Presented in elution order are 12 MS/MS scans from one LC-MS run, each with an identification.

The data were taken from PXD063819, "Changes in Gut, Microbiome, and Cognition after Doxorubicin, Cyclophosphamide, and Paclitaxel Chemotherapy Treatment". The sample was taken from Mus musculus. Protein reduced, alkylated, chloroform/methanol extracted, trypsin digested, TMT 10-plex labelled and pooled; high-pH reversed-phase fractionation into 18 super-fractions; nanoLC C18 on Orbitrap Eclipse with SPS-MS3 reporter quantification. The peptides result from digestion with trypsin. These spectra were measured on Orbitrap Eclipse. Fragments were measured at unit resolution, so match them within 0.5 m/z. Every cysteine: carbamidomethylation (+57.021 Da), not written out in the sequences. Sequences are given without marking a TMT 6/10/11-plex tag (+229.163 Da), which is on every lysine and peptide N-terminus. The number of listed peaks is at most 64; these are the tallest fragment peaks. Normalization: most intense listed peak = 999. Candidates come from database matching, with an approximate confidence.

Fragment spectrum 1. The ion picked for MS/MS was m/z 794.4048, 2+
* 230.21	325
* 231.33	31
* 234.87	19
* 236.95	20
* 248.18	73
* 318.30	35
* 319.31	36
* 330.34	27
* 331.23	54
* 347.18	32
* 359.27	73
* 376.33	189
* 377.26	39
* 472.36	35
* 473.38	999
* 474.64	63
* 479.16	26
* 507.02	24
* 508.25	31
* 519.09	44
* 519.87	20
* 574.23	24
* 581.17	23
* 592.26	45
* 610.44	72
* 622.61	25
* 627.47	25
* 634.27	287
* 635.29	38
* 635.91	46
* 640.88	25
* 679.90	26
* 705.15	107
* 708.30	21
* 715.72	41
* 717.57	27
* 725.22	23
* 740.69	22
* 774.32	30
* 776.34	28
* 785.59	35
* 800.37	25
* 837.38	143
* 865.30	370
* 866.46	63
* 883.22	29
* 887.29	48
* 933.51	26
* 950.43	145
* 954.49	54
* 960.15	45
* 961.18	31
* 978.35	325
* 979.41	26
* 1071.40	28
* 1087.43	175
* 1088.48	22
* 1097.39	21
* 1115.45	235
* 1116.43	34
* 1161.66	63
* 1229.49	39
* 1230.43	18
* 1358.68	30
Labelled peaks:
  376.33 y1
  473.38 y2
  610.44 y3
  954.49 y6
  1229.49 y8
  519.09 b2
  634.27 b3
  705.15 b4
  865.30 b5
  978.35 b6
  1115.45 b7
  592.26 y3-H2O
  1097.39 b7-H2O
  331.23 a1
  837.38 a5
  950.43 a6
  1087.43 a7
  377.26 y1 isotope
  635.29 b3 isotope
  979.41 b6 isotope
  1116.43 b7 isotope
  1230.43 y8 isotope
Match: ECDACLHPK
Probability: 99%
Alternative assignments: none
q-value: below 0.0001
Protein match: Alcohol dehydrogenase 6A (class V) (Adh6a, E9Q5Z6)

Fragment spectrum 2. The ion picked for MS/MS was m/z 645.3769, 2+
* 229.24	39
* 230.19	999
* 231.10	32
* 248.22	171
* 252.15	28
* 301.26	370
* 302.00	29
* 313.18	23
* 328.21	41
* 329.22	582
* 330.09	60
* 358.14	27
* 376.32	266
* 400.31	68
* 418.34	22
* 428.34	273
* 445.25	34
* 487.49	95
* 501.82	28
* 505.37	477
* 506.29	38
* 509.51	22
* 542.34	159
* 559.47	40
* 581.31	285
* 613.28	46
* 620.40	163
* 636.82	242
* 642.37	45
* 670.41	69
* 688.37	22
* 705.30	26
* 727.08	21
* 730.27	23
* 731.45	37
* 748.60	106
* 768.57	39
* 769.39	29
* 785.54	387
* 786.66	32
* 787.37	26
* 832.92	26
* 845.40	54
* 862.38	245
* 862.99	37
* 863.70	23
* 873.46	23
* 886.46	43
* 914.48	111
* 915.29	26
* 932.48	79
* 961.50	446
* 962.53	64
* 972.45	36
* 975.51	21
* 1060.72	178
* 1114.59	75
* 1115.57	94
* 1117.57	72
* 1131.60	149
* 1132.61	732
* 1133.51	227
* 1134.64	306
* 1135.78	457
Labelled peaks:
  376.32 y1
  505.37 y2
  620.40 y3
  748.60 y4
  862.38 y5
  961.50 y6
  329.22 b1
  428.34 b2
  542.34 b3
  670.41 b4
  785.54 b5
  914.48 b6
  731.45 y4-NH3
  845.40 y5-NH3
  301.26 a1
  400.31 a2
  506.29 y2 isotope
  786.66 b5 isotope
  915.29 b6 isotope
  962.53 y6 isotope
Match: VVNQDEK
Probability: 99%
Alternative assignments: none
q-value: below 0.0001
Protein match: Solute carrier organic anion transporter family member 2A1 (Slco2a1, Q9EPT5)

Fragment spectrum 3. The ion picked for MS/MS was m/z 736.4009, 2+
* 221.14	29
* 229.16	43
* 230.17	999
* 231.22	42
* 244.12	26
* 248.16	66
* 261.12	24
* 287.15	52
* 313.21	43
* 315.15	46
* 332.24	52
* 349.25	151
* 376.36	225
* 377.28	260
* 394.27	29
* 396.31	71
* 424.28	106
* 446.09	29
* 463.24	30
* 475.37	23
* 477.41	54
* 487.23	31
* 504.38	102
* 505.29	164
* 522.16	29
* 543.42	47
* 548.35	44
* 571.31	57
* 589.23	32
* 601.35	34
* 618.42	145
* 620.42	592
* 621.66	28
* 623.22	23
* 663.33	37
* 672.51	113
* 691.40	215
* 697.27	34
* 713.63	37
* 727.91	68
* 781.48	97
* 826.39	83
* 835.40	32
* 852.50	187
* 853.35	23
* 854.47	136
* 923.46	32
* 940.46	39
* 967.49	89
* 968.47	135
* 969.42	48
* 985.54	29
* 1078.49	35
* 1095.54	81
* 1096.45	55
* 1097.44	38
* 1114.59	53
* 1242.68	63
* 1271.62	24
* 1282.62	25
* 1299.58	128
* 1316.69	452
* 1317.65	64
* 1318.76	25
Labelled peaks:
  376.36 y1
  504.38 y2
  618.42 y3
  781.48 y4
  852.50 y5
  967.49 y6
  1095.54 y7
  548.35 y7^2
  377.28 b1
  505.29 b2
  620.42 b3
  691.40 b4
  854.47 b5
  968.47 b6
  601.35 y3-NH3
  835.40 y5-NH3
  349.25 a1
  477.41 a2
  826.39 a5
  853.35 y5 isotope
  969.42 b6 isotope
Match: FQDAYNQK
Probability: 99%
Alternative assignments: none
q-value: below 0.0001

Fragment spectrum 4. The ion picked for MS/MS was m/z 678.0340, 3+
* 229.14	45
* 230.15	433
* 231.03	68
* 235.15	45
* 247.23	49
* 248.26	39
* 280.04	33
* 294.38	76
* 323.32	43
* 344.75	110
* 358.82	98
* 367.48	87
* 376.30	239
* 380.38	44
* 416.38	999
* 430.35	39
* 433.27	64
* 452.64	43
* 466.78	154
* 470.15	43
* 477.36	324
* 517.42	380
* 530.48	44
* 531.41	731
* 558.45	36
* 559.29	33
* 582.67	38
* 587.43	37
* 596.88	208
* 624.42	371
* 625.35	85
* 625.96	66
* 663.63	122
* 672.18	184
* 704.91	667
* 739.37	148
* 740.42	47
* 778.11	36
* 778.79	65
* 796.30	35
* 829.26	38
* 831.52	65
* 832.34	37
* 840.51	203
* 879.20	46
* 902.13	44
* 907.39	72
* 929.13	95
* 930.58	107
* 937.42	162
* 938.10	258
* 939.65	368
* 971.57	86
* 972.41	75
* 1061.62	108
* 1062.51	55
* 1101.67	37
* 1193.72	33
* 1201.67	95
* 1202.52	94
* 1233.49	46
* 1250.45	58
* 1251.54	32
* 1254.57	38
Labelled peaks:
  376.30 y1
  477.36 y2
  624.42 y3
  739.37 y4
  840.51 y5
  971.57 y6
  1201.67 y8
  587.43 b1
  294.38 b1^2
  358.82 b2^2
  831.52 b3
  416.38 b3^2
  466.78 b4^2
  1061.62 b5
  531.41 b5^2
  596.88 b6^2
  704.91 b8^2
  672.18 parent-H2O^3
  625.35 y3 isotope
  740.42 y4 isotope
  832.34 b3 isotope
  1062.51 b5 isotope
Match: KEDTEMTDFTK
Probability: 99%
Alternative assignments: none
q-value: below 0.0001
Protein match: Serpin I2 (Serpini2, Q9JK88)

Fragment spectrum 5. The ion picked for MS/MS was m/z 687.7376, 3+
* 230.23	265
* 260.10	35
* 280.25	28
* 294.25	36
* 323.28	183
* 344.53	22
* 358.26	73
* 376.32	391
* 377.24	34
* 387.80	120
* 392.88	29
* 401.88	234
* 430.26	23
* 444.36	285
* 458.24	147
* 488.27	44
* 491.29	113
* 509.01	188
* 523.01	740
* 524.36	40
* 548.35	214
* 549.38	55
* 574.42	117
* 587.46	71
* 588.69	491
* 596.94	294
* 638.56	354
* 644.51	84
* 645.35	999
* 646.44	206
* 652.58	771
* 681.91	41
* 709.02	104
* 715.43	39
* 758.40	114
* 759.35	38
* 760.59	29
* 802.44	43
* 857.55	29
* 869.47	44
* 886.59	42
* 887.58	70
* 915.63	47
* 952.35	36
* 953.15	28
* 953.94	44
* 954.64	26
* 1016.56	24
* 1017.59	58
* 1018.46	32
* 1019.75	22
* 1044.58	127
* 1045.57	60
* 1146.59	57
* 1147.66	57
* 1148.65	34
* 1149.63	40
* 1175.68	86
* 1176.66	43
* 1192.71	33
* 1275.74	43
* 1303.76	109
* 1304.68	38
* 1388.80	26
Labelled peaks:
  376.32 y1
  491.29 y2
  548.35 y3
  645.35 y4
  323.28 y4^2
  758.40 y5
  886.59 y6
  1017.59 y7
  509.01 y7^2
  1146.59 y8
  587.46 b1
  294.25 b1^2
  715.43 b2
  802.44 b3
  401.88 b3^2
  915.63 b4
  458.24 b4^2
  1044.58 b5
  523.01 b5^2
  1175.68 b6
  588.69 b6^2
  1303.76 b7
  652.58 b7^2
  709.02 b8^2
  869.47 y6-NH3
  887.58 a4
  377.24 y1 isotope
  549.38 y3 isotope
  646.44 y4 isotope
  759.35 y5 isotope
  1018.46 y7 isotope
  1045.57 b5 isotope
  1176.66 b6 isotope
  1304.68 b7 isotope
Match: KQSIEMQLPGDK
Probability: 99%
Alternative assignments: none
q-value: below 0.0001
Protein match: Sucrase-isomaltase, intestinal (Mgam, A0A571BF69)

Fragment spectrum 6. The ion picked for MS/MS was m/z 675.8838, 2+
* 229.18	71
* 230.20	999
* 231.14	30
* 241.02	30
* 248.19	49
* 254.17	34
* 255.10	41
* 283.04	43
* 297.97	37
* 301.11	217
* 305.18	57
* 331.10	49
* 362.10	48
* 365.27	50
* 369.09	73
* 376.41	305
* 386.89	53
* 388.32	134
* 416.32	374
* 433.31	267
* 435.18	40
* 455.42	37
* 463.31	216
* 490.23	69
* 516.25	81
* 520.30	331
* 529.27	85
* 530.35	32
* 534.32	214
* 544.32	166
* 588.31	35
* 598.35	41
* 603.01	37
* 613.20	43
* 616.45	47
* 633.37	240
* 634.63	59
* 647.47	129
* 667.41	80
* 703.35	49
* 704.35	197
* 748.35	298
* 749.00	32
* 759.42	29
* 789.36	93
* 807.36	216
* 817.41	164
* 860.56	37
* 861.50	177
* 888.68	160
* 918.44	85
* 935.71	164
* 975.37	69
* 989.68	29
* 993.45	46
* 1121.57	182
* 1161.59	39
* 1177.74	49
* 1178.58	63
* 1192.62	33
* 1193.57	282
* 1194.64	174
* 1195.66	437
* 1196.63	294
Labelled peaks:
  376.41 y1
  463.31 y2
  534.32 y3
  647.47 y4
  807.36 y5
  935.71 y6
  416.32 b1
  544.32 b2
  704.35 b3
  817.41 b4
  975.37 b6
  918.44 y6-NH3
  388.32 a1
  860.56 a5
  516.25 a2 or y3-H2O
Match: WQCLASK
Probability: 99%
Alternative assignments: none
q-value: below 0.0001
Protein match: Cytochrome P450 CYP4F13 (Cyp4f13, Q99N19)

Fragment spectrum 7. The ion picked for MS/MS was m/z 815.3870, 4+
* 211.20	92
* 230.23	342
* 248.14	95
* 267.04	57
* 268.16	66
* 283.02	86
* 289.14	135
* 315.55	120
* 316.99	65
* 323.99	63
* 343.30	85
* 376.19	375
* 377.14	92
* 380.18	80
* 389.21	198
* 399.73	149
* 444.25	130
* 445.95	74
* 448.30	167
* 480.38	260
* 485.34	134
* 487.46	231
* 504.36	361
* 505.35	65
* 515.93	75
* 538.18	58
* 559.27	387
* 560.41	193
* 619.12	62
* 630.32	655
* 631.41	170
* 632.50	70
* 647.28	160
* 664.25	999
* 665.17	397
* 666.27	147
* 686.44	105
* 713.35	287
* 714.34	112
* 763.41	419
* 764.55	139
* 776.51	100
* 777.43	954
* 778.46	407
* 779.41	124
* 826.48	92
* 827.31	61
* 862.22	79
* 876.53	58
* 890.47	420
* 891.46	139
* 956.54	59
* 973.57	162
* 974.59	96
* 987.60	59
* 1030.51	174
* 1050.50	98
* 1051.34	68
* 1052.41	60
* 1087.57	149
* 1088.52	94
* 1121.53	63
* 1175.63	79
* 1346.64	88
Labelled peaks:
  376.19 y1
  504.36 y2
  664.25 y3
  763.41 y4
  876.53 y5
  973.57 y6
  487.46 y6^2
  1030.51 y7
  515.93 y7^2
  1087.57 y8
  1346.64 y11
  343.30 b1
  444.25 b2
  559.27 b3
  630.32 b4
  777.43 b5
  389.21 b5^2
  890.47 b6
  1050.50 b7
  1121.53 b8
  647.28 y3-NH3
  956.54 y6-NH3
  377.14 y1 isotope
  505.35 y2 isotope
  560.41 b3 isotope
  631.41 b4 isotope
  665.17 y3 isotope
  764.55 y4 isotope
  778.46 b5 isotope
  891.46 b6 isotope
  974.59 y6 isotope
  1051.34 b7 isotope
  1088.52 y8 isotope
Match: ITDAM(+15.99)ICAGGSGASSCQGDSGGPLVCQK
Probability: 99%
Alternative assignments: none
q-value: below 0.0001
Protein match: Chymopasin (Ctrl, Q9ER05)

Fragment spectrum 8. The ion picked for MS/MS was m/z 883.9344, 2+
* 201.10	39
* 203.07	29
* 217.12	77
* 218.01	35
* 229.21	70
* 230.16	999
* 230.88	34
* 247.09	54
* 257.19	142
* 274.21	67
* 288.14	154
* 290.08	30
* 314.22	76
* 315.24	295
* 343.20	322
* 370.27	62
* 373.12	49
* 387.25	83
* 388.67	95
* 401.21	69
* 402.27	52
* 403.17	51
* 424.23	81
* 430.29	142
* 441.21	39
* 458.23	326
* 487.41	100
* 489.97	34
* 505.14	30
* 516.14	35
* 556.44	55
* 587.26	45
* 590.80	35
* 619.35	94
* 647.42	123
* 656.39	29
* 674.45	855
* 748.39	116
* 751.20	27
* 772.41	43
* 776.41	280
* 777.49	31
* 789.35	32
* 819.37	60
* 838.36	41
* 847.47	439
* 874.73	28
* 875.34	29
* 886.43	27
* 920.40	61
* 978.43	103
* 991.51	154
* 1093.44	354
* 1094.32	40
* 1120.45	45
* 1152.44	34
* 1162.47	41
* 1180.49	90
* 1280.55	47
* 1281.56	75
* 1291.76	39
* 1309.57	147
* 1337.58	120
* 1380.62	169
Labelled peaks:
  274.21 y2
  387.25 y3
  458.23 y4
  587.26 y5
  674.45 y6
  789.35 y7
  920.40 y8
  991.51 y9
  1120.45 y10
  1280.55 y11
  1337.58 y12
  343.20 b1
  430.29 b2
  487.41 b3
  647.42 b4
  776.41 b5
  847.47 b6
  978.43 b7
  1093.44 b8
  1180.49 b9
  1309.57 b10
  1380.62 b11
  257.19 y2-NH3
  370.27 y3-NH3
  441.21 y4-NH3
  656.39 y6-H2O
  772.41 y7-NH3
  1162.47 b9-H2O
  315.24 a1
  619.35 a4
  748.39 a5
  819.37 a6
  1281.56 a10
  777.49 b5 isotope
  1094.32 b8 isotope
Match: LSGCEAMDSEALVR
Probability: 99%
Alternative assignments: none
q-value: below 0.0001

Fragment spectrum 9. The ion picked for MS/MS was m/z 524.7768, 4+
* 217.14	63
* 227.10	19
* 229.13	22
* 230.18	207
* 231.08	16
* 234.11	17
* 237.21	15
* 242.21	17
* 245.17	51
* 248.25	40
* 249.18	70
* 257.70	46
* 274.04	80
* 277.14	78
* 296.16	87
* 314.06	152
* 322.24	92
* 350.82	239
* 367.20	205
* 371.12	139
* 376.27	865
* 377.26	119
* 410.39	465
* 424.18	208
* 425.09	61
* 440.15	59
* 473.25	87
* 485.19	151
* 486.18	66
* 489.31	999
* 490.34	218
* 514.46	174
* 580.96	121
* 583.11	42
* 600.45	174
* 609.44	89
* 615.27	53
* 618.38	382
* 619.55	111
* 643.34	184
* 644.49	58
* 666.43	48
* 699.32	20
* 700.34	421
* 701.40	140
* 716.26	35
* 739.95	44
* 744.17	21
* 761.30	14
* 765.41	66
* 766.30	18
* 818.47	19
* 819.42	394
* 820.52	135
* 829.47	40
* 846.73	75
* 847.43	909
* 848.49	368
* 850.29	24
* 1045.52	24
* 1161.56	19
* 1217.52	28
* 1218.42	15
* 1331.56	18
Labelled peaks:
  376.27 y1
  489.31 y2
  245.17 y2^2
  618.38 y3
  765.41 y4
  699.32 y10^2
  367.20 b1
  257.70 b2^2
  643.34 b3
  322.24 b3^2
  700.34 b4
  350.82 b4^2
  847.43 b5
  424.18 b5^2
  1045.52 b7
  580.96 b8^2
  1217.52 b9
  609.44 b9^2
  1331.56 b10
  666.43 b10^2
  739.95 b11^2
  829.47 b5-H2O
  615.27 a3
  819.42 a5
  514.46 b7-H2O^2 or b2
  600.45 b9-H2O^2 or y3-H2O
  377.26 y1 isotope
  490.34 y2 isotope
  619.55 y3 isotope
  644.49 b3 isotope
  701.40 b4 isotope
  766.30 y4 isotope
  848.49 b5 isotope
  1218.42 b9 isotope
Match: HFEGFPTDGNFELK
Probability: 99%
Alternative assignments: none
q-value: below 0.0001
Protein match: Prostaglandin reductase 1 (Ptgr1, Q91YR9)

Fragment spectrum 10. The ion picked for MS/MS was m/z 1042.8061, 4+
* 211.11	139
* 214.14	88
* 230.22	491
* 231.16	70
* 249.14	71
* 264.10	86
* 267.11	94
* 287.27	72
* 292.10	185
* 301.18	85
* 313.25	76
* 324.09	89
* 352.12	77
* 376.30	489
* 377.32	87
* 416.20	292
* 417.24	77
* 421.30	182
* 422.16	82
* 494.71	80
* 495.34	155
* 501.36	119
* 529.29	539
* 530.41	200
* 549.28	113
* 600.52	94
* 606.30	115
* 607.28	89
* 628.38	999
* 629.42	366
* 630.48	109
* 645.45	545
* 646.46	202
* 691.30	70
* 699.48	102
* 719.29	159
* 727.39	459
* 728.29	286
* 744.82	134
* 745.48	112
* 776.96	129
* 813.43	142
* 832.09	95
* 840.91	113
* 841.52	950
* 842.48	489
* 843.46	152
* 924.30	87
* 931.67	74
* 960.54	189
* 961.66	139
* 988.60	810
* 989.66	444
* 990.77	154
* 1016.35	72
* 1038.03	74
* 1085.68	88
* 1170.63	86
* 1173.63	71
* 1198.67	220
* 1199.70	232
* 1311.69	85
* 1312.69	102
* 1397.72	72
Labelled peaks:
  376.30 y1
  645.45 y4
  776.96 y10^2
  287.27 b1
  416.20 b2
  529.29 b3
  628.38 b4
  727.39 b5
  841.52 b6
  421.30 b6^2
  988.60 b7
  1085.68 b8
  1198.67 b9
  1311.69 b10
  1173.63 b21^2
  501.36 a3
  699.48 a5
  960.54 a7
  813.43 y20^3 or a6
  377.32 y1 isotope
  417.24 b2 isotope
  530.41 b3 isotope
  629.42 b4 isotope
  646.46 y4 isotope
  842.48 b6 isotope
  989.66 b7 isotope
Match: GELVVNFPLIPGHEGAGIVESVGDGVCSM(+15.99)KPGDK
Probability: 90%
Alternative assignments: none
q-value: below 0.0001
Protein match: Alcohol dehydrogenase 6A (class V) (Adh6a, E9Q5Z6)

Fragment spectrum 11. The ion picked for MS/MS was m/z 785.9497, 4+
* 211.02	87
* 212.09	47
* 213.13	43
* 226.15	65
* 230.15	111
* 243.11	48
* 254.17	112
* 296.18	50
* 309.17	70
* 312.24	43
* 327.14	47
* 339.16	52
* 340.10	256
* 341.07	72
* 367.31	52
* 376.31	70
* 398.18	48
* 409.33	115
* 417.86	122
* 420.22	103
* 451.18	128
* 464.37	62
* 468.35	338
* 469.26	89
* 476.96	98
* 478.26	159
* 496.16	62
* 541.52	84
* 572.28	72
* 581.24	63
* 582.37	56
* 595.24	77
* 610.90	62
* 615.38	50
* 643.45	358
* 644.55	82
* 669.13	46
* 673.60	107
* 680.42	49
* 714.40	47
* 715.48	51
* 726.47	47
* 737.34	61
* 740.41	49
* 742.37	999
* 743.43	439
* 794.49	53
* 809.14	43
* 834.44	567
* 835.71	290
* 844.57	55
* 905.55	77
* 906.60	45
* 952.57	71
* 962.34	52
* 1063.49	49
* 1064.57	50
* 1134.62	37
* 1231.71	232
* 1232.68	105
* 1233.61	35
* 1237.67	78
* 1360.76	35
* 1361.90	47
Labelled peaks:
  468.35 y4
  581.24 y5
  680.42 y6
  834.44 y8
  417.86 y8^2
  905.55 y9
  1134.62 y12
  1231.71 y13
  1360.76 y14
  572.28 b4
  643.45 b5
  742.37 b6
  420.22 b7^2
  952.57 b8
  476.96 b8^2
  541.52 b9^2
  451.18 y4-NH3
  1237.67 b11-H2O
  615.38 a5
  469.26 y4 isotope
  644.55 b5 isotope
  743.43 b6 isotope
  906.60 y9 isotope
  1232.68 y13 isotope
Match: VEGGAVPLESSVLVTIEPAGTAPGVIPPVR
Probability: 90%
Alternative assignments: none
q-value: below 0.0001
Protein match: Basement membrane-specific heparan sulfate proteoglycan core protein (Hspg2, E9PZ16)

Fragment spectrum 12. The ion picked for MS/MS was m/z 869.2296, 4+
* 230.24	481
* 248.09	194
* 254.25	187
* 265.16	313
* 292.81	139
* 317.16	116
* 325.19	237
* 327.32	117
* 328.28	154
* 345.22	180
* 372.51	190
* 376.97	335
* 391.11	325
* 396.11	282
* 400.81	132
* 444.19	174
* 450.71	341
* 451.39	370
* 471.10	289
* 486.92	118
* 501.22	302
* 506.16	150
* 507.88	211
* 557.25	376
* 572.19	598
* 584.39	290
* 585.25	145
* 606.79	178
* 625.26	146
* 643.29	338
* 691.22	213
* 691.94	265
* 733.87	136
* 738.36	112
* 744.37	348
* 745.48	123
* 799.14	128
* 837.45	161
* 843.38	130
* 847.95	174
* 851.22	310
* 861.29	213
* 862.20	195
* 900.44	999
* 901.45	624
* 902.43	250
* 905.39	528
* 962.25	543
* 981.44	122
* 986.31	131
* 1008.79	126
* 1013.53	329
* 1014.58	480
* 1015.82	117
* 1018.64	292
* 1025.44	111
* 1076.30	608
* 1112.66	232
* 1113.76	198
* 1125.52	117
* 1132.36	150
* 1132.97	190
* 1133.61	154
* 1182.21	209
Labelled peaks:
  391.11 y3
  506.16 y4
  861.29 y7
  847.95 y12^2
  905.39 y13^2
  1132.36 y17^2
  584.39 b3
  744.37 b4
  900.44 b6
  1013.53 b7
  1112.66 b8
  843.38 b5 or y7-H2O
  585.25 b3 isotope
  745.48 b4 isotope
  901.45 b6 isotope
  1113.76 b8 isotope
Match: QILCVGLVVLDIINVVDKYPEEDTDR
Probability: 99%
Alternative assignments: none
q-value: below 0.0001
Protein match: Ketohexokinase (Khk, P97328)